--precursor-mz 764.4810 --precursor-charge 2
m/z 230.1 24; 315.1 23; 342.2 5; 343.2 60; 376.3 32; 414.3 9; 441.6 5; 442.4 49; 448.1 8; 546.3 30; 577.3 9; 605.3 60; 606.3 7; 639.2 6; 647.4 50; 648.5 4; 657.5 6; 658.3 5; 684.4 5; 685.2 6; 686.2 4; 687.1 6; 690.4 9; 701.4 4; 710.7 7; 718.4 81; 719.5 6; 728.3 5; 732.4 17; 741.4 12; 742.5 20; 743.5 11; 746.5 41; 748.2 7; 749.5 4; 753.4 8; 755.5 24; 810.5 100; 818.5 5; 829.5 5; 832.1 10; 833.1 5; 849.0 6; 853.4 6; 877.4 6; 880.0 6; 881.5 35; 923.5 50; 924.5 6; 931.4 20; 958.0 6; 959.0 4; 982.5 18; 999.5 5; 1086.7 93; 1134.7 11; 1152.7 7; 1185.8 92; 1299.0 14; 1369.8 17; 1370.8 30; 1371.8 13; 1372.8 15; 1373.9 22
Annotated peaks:
376.3 → y1 +K(tmt)
546.3 → y2 +K(ac)
647.4 → y3 +T
810.5 → y4 +Y
923.5 → y5 +L
1086.7 → y6 +Y
1185.8 → y7 +V
343.2 → b1 +(tmt)-I
442.4 → b2 +V
605.3 → b3 +Y
718.4 → b4 +L
881.5 → b5 +Y
982.5 → b6 +T
1152.7 → b7 +K(ac)
701.4 → b4-NH3
1134.7 → b7-H2O
315.1 → a1
414.3 → a2
577.3 → a3
690.4 → a4
853.4 → a5
755.5 → precursor-H2O^2
606.3 → b3 M+1
648.5 → y3 M+1
719.5 → b4 M+1
924.5 → y5 M+1
Ranking:
1. (tmt)-IVYLYTK(ac)K(tmt) [0.99]
Mods: a TMT 6/10/11-plex tag on the N-terminus, acetylation on K7 and a TMT 6/10/11-plex tag on K8
Chemical formula: C69[13C]8H124N12[15N]2O17
Monoisotopic mass: 1526.9478 Da
Explained intensity: 69%
Backbone bonds with an ion: 7 of 7
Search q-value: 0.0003
Source protein: Large ribosomal subunit protein eL34 (RPL34, P49207)
Residues: 30-37
Species: Homo sapiens

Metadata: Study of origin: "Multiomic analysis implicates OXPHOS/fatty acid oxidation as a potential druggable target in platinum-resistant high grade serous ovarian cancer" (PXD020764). The biological source of the sample is Homo sapiens. Sample conditions: material: cells; health: high grade serous ovarian cancer; extract: acetyl-lysine peptide enrichment (acetylome); multiplexed conditions: cell line pairs (platinum-sensitive and resistant), carboplatin 8 h, 24 h or vehicle, plus bridge channel. The protease here was trypsin. MS2 spectra: CID, acquired on Orbitrap Fusion. Expect fragment mass errors of up to 0.5 m/z.